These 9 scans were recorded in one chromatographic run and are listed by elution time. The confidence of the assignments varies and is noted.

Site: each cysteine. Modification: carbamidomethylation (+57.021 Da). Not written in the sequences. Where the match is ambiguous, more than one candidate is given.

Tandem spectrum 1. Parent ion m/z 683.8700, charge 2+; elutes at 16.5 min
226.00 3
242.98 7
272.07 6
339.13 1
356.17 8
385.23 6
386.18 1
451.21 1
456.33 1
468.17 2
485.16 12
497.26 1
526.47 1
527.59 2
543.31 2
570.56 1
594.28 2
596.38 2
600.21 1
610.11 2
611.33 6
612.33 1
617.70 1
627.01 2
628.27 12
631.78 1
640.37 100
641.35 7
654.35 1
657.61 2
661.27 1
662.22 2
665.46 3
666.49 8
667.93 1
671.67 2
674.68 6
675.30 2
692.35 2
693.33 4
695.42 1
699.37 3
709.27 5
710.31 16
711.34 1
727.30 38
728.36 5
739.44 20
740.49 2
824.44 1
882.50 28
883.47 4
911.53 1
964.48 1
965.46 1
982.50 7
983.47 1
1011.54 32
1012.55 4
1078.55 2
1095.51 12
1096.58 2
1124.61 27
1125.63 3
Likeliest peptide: NQLEE(+14.02)VPSALPR, 90%
Error: +0.2 ppm; Bond coverage: 8 of 11; Taxon: Homo sapiens; Precursor neutral mass: 1365.725 Da; Order not fixed by the main ion series: P7-A9, P11-R12
Peak identities: 272.07 y2+ +PR, 385.23 y3+ +L, 640.37 y6+ +PSA, 739.44 y7+ +V, 882.50 y8+ +E(+14.02), 1011.54 y9+ +E, 1124.61 y10+ +L, 627.01 y11++ +Q, 242.98 b2+ +NQ, 356.17 b3+ +L, 485.16 b4+ +E, 628.27 b5+ +E(+14.02), 727.30 b6+ +V, 982.50 b9+ +PSA, 1095.51 b10+ +L, 226.00 b2-NH3+, 468.17 b4-NH3+, 611.33 b5-NH3+, 709.27 b6-H2O+, 710.31 b6-NH3+, 699.37 a6+, 386.18 y3+ isotope, 612.33 b5-NH3+ isotope, 641.35 y6+ isotope, 711.34 b6-NH3+ isotope, 728.36 b6+ isotope, 740.49 y7+ isotope, 983.47 b9+ isotope, 1012.55 y9+ isotope, 1096.58 b10+ isotope, 1125.63 y10+ isotope

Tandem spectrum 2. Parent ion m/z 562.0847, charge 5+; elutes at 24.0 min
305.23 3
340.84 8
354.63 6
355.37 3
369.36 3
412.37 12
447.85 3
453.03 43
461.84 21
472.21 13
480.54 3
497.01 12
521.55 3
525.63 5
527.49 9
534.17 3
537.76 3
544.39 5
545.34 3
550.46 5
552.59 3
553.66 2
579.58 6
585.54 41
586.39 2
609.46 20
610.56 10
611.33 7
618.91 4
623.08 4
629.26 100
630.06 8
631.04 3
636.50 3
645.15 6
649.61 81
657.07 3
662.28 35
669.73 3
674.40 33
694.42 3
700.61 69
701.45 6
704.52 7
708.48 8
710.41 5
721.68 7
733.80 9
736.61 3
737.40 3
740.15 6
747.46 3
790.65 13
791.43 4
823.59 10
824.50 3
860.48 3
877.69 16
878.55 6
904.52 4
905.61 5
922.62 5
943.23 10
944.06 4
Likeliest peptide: none found
Precursor neutral mass: 2805.387 Da

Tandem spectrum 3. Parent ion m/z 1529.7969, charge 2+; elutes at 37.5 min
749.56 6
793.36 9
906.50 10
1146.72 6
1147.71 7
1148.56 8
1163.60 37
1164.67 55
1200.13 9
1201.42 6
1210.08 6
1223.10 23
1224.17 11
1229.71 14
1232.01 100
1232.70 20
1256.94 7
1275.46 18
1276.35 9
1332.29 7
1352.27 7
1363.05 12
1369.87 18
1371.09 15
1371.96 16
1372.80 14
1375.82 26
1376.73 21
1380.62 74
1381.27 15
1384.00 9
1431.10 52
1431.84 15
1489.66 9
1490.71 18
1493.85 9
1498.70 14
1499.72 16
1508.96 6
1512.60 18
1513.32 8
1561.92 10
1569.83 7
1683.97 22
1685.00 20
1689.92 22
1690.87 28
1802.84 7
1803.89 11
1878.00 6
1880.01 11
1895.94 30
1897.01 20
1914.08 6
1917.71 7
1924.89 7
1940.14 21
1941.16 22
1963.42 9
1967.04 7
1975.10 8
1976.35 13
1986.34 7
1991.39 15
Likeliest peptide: VVTPLSPPTNLHLEANPDTGVLTVSW(+15.99)ER, 35%
Precursor neutral mass: 3057.579 Da
Peak identities: 793.36 y6+, 906.50 y7+ +L, 1163.60 y10+ +TGV, 1375.82 y12+ +PD, 1489.66 y13+ +N, 1689.92 y15+ +EA, 1802.84 y16+ +L, 1940.14 y17+ +H, 1232.01 y22++, 1275.46 y23++ +S, 1380.62 y25++ +PL, 1431.10 y26++ +T, 1256.94 b12+, 1369.87 b13+ +L, 1498.70 b14+ +E, 1569.83 b15+ +A, 1683.97 b16+ +N, 1895.94 b18+ +PD, 1146.72 y10-NH3+, 1878.00 b18-H2O+, 1376.73 y12+ isotope, 1499.72 b14+ isotope, 1685.00 b16+ isotope, 1690.87 y15+ isotope, 1897.01 b18+ isotope, 1941.16 y17+ isotope

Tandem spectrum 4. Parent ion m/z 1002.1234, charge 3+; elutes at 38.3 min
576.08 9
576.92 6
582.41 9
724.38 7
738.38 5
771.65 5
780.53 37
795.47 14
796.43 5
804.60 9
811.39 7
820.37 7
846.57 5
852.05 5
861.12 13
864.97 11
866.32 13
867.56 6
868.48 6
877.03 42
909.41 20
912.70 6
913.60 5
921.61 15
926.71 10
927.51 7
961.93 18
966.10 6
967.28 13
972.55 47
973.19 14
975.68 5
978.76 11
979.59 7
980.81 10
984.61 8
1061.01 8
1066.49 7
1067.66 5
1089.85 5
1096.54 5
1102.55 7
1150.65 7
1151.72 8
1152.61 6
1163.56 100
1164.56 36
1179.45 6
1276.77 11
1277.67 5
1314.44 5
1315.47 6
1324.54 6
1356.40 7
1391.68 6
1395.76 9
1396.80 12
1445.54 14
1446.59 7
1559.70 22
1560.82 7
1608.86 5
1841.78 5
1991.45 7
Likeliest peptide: not identified
Precursor neutral mass: 3003.348 Da

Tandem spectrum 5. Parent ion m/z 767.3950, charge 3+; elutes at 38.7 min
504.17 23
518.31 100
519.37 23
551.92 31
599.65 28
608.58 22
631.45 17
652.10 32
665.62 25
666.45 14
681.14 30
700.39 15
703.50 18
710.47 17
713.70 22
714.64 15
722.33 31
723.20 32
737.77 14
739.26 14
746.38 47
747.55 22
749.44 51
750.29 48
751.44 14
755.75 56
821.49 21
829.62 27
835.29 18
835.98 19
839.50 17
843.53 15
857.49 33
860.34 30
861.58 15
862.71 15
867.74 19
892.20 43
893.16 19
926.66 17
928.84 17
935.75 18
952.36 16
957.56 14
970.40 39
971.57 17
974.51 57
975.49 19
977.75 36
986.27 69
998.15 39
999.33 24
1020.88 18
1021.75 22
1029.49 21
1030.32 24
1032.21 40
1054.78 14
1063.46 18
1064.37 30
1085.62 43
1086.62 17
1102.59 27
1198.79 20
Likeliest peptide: EISPDTTLLDLQNNDISE(+14.02)LR, 85%
Error: +3.8 ppm; Bond coverage: 14 of 19; Taxon: Homo sapiens; Precursor neutral mass: 2299.163 Da; Order not fixed by the main ion series: E1-I2, P4-T6, T7-L8, E18-L19
Peak identities: 518.31 y4+, 631.45 y5+ +I, 746.38 y6+ +D, 860.34 y7+ +N, 974.51 y8+ +N, 1102.59 y9+ +Q, 551.92 y9++, 608.58 y10++ +L, 722.33 y12++ +LD, 829.62 y14++ +TL, 986.27 y17++ +PDT, 1029.49 y18++ +S, 857.49 b8+, 970.40 b9+ +L, 1085.62 b10+ +D, 892.20 b16++, 935.75 b17++ +S, 1063.46 b19++ +E(+14.02)L, 926.66 b17-H2O++, 998.15 b18-H2O++, 519.37 y4+ isotope, 747.55 y6+ isotope, 971.57 b9+ isotope, 975.49 y8+ isotope, 1086.62 b10+ isotope

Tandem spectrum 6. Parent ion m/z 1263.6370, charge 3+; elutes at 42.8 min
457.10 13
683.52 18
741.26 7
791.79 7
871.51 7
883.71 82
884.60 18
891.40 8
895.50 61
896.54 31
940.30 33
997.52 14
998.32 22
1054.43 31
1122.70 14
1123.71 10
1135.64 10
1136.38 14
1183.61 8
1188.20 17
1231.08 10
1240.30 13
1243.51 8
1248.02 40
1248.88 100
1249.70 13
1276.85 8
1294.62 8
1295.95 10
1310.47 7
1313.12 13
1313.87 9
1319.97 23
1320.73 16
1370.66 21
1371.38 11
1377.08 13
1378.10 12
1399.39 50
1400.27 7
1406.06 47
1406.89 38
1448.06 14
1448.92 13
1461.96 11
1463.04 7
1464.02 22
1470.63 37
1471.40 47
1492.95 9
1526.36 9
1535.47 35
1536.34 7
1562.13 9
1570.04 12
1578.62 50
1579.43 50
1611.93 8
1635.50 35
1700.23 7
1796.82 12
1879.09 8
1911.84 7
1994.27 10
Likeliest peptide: VEYELSEEGDE(+14.02)PQYLDLPSTATSVNIPDLLPGRK, 60% / VEYELSEEGD(+14.02)EPQYLDLPSTATSVNIPDLLPGRK, 20%
Too few site-determining ions to place the modification firmly.
Precursor neutral mass: 3787.889 Da
Peak identities for the first candidate: 457.10 y4+, 683.52 y6+ +LL, 895.50 y8+ +PD, 1122.70 y10+ +NI, 741.26 y14++, 791.79 y15++ +T, 883.71 y17++ +PS, 1879.09 y18+ +L, 940.30 y18++, 1994.27 y19+ +D, 997.52 y19++, 1054.43 y20++ +L, 1135.64 y21++ +Y, 1248.02 y23++ +PQ, 1319.97 y24++ +E(+14.02), 1377.08 y25++ +D, 1406.06 y26++ +G, 1470.63 y27++ +E, 1578.62 y29++ +SE, 1231.08 y33+++, 1294.62 b11+, 1448.06 b26++, 896.54 y8+ isotope, 1123.71 y10+ isotope

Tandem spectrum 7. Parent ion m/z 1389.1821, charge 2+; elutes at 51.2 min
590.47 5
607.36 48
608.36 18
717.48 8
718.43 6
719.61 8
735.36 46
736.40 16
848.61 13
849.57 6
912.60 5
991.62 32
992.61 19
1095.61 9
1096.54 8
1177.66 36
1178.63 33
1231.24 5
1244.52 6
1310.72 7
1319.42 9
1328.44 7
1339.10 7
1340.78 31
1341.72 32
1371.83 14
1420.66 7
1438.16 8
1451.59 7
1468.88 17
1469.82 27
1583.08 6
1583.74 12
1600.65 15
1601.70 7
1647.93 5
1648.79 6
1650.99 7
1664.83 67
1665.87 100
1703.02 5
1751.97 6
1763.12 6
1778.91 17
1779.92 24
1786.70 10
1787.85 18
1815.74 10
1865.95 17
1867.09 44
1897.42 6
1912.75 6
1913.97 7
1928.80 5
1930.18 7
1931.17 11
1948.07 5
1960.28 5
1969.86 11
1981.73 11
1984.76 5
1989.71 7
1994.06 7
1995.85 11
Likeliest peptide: ASYSGVSLFSNPVQYWE(+14.02)IQPSTFR, 40%
Precursor neutral mass: 2776.350 Da
Peak identities: 607.36 y5+, 735.36 y6+ +Q, 848.61 y7+ +I, 991.62 y8+ +E(+14.02), 1177.66 y9+ +W, 1340.78 y10+ +Y, 1468.88 y11+ +Q, 1664.83 y13+ +PV, 1778.91 y14+ +N, 1865.95 y15+ +S, 912.60 b9+, 1600.65 b15+, 1786.70 b16+ +W, 1930.18 b17+ +E(+14.02), 590.47 y5-NH3+, 717.48 y6-H2O+, 1451.59 y11-NH3+, 1647.93 y13-NH3+, 1095.61 b11-H2O+, 1420.66 b14-NH3+, 1583.74 b15-NH3+, 608.36 y5+ isotope, 736.40 y6+ isotope, 849.57 y7+ isotope, 992.61 y8+ isotope, 1178.63 y9+ isotope, 1341.72 y10+ isotope, 1601.70 b15+ isotope, 1648.79 y13-NH3+ isotope

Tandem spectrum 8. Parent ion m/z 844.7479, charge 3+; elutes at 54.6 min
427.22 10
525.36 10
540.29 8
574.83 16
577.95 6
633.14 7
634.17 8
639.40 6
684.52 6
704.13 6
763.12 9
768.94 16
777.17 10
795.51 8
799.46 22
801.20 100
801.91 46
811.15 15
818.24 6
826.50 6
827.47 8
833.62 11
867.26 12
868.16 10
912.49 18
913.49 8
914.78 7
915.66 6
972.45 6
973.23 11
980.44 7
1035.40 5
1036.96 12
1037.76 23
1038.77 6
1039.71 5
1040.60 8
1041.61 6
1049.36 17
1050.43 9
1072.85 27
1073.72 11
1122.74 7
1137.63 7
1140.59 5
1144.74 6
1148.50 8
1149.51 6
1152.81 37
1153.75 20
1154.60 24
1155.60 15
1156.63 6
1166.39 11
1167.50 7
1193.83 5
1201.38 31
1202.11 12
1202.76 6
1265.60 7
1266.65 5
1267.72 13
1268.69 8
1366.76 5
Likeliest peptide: MPCAEDYLSVVLNQLCVLHE(+14.02)K, 85%
Error: -0.1 ppm; Bond coverage: 17 of 20; Taxon: Homo sapiens; Precursor neutral mass: 2531.222 Da; Order not fixed by the main ion series: S9-V10, H19-K21
Peak identities: 427.22 y3+ +HE(+14.02)K, 540.29 y4+ +L, 639.40 y5+ +V, 799.46 y6+ +C, 912.49 y7+ +L, 1040.60 y8+ +Q, 1154.60 y9+ +N, 577.95 y9++, 1267.72 y10+ +L, 634.17 y10++, 1366.76 y11+ +V, 777.17 y13++ +SV, 833.62 y14++ +L, 972.45 y16++ +DY, 1036.96 y17++ +E, 1072.85 y18++ +A, 1152.81 y19++ +C, 1201.38 y20++ +P, 801.20 y20+++, 704.13 b6+, 867.26 b7+ +Y, 980.44 b8+ +L, 1166.39 b10+ +SV, 1265.60 b11+ +V, 811.15 b14++ +LNQ, 1137.63 y9-NH3+, 1049.36 b9-H2O+, 1148.50 b10-H2O+, 574.83 b10-H2O++, 801.91 b14-H2O++, 913.49 y7+ isotope, 1041.61 y8+ isotope, 1050.43 b9-H2O+ isotope, 1149.51 b10-H2O+ isotope, 1155.60 y9+ isotope, 1167.50 b10+ isotope, 1266.65 b11+ isotope, 1268.69 y10+ isotope

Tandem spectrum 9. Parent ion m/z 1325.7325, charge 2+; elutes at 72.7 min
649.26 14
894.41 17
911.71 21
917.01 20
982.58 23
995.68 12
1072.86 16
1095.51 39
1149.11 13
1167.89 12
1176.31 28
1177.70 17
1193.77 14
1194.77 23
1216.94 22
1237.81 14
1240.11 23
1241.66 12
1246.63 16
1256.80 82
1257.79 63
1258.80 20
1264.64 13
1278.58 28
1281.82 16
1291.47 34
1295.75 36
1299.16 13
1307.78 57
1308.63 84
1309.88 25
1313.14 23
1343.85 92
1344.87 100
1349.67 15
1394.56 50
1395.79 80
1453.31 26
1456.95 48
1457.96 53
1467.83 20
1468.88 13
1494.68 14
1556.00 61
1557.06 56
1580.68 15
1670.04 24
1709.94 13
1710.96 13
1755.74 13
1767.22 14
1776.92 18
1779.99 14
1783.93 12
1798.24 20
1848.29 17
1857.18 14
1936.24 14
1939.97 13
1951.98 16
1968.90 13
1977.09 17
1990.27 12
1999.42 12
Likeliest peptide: NADPAELE(+14.02)QIVLSPAFILAAESLPK, 30% / NADPAE(+14.02)LEQIVLSPAFILAAESLPK, 5%
Too few site-determining ions to place the modification firmly.
Precursor neutral mass: 2649.450 Da
Peak identities for the first candidate: 1256.80 y12+, 1343.85 y13+ +S, 1456.95 y14+ +L, 1556.00 y15+ +V, 982.58 b9+, 1095.51 b10+ +I, 1194.77 b11+ +V, 1307.78 b12+ +L, 1709.94 b16+, 1936.24 b18+ +IL, 1177.70 b11-NH3+, 1257.79 y12+ isotope, 1457.96 y14+ isotope, 1557.06 y15+ isotope, 1710.96 b16+ isotope

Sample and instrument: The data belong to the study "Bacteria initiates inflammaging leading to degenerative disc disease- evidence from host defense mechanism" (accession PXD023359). Origin (species): Homo sapiens. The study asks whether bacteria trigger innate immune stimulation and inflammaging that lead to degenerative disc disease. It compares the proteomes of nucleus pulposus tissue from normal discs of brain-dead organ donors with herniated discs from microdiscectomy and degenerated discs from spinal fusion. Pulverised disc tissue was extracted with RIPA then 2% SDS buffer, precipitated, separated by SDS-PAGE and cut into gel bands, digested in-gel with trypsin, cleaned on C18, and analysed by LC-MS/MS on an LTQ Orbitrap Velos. Conditions of this sample: clinical group: herniated disc. The protein sample was treated with trypsin for digestion. MS instrument: LTQ Orbitrap Velos | fragmentation: CID. Fragment tolerance: 0.5 m/z.